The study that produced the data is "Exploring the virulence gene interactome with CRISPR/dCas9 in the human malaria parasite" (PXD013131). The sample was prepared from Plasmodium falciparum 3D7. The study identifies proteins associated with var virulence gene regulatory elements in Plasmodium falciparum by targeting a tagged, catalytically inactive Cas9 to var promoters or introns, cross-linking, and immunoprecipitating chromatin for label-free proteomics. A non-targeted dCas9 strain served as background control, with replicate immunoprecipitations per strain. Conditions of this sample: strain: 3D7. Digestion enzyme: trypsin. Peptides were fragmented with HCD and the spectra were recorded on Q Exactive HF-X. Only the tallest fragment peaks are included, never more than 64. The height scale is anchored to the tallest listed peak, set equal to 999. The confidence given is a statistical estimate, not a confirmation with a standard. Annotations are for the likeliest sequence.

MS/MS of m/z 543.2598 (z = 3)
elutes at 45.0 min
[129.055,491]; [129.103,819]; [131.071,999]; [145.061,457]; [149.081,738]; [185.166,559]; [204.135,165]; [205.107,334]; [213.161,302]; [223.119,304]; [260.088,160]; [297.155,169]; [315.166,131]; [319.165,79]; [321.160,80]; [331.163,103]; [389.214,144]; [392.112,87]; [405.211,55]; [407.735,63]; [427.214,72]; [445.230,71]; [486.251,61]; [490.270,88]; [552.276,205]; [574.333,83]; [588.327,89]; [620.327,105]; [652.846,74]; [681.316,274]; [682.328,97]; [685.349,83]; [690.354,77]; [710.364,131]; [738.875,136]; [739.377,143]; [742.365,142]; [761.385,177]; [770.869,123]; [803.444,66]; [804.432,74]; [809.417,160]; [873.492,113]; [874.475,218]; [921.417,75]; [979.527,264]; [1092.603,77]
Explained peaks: [(389.214, "y3 +VDR"), (552.276, "y4 +Y"), (681.316, "y5 +E"), (809.417, "y6 +K"), (405.211, "y6++"), (979.527, "y8 +GL"), (490.270, "y8++"), (1092.603, "y9 +I"), (620.327, "y10++ +M[Oxidation]"), (742.365, "y12++ +DE"), (770.869, "y13++ +G"), (145.061, "b2 +SG"), (260.088, "b3 +D"), (588.327, "y10-CH4SO++"), (710.364, "y12-CH4SO++"), (738.875, "y13-CH4SO++"), (392.112, "internal-DEM[Oxidation]"), (739.377, "y13-CH4SO++ isotope")]
Leading candidate: SGDEM[Oxidation]IGLKEYVDR, 99%
Elemental formula: C68H110N18O26S | Calculated monoisotopic mass: 1626.7559 Da | Error: +1.0 ppm | Explained intensity: 30% | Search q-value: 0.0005 | From protein: Heat shock protein 90 (PF3D7_0708400, Q8IC05) | Protein positions: 489-502 | Protein's organism: Plasmodium falciparum | Observed mass: 1626.758 Da | Order taken from the database: G7-L8, V12-R14